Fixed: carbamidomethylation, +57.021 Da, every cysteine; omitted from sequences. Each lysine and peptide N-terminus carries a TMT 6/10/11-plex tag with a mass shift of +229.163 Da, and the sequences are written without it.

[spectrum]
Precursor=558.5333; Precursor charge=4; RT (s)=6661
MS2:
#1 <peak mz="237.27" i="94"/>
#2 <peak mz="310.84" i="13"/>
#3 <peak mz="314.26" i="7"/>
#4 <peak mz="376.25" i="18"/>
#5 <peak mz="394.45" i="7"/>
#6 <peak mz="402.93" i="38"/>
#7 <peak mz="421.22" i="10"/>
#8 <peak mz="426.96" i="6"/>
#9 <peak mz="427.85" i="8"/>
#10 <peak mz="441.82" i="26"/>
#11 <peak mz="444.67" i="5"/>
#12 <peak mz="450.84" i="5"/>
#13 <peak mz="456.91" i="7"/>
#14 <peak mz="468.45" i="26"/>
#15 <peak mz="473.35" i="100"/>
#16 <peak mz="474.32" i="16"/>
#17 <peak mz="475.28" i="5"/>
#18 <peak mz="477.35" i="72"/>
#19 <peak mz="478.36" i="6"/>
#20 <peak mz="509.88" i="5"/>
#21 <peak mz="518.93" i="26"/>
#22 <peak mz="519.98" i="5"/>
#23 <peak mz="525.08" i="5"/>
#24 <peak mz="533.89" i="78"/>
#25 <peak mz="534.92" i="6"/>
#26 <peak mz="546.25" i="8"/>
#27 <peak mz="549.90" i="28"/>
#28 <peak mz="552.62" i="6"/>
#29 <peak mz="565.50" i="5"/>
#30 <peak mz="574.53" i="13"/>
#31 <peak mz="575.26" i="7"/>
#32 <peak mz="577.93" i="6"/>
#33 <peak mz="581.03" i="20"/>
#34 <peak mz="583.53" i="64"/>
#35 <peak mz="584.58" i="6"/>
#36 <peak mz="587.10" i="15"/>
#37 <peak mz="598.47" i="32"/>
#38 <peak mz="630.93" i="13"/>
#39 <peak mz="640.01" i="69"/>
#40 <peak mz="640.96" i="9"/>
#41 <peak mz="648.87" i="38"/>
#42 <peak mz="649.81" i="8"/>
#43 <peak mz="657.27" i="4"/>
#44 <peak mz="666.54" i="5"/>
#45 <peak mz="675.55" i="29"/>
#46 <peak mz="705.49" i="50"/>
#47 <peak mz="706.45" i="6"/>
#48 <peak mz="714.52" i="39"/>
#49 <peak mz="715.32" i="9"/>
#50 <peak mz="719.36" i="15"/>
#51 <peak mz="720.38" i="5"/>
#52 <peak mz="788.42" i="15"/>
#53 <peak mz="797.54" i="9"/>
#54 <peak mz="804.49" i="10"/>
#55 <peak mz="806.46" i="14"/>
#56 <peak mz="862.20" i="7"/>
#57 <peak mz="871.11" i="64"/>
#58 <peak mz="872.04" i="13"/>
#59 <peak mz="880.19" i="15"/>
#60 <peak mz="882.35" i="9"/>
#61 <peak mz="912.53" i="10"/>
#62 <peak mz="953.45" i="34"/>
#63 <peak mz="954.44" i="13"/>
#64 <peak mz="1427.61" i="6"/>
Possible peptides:
1) DVCDYAIETMPSFPK: 99%
Modified residues: only the fixed ones
Precursor error: -0.7 ppm
Matched intensity: 80%
Bonds covered: 10 of 14
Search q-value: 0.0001
Neutral mass: 2230.104 Da
Residues whose order the peaks leave open: D1-D4, P11-S12
Annotated peaks:
ion	m/z
y2²⁺	237.27
y3²⁺	310.84
y1	376.25
y5²⁺	402.93
b5²⁺	441.82
y6²⁺	468.45
y2	473.35
y2 iso1	474.32
b6²⁺	477.35
y7-H2O²⁺	509.88
y7²⁺	518.93
b7²⁺	533.89
y8-H2O²⁺	574.53
y8²⁺	583.53
b8²⁺	598.47
y9-H2O²⁺	630.93
y9²⁺	640.01
b9²⁺	648.87
y10-H2O²⁺	666.54
y10²⁺	675.55
b10-H2O²⁺	705.49
b10²⁺	714.52
b4	719.36
b4 iso1	720.38
b12-H2O²⁺	797.54
y5	804.49
b12²⁺	806.46
b13-H2O²⁺	871.11
b13²⁺	880.19
b5	882.35
b6	953.45
b6 iso1	954.44
b10	1427.61

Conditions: The biological source of the sample is Homo sapiens. Experimental condition: fraction: 5. Protein cleavage by trypsin. Instrument: Orbitrap Fusion Lumos (fragmentation by CID). Fragments were measured at unit resolution, so match them within 0.5 m/z.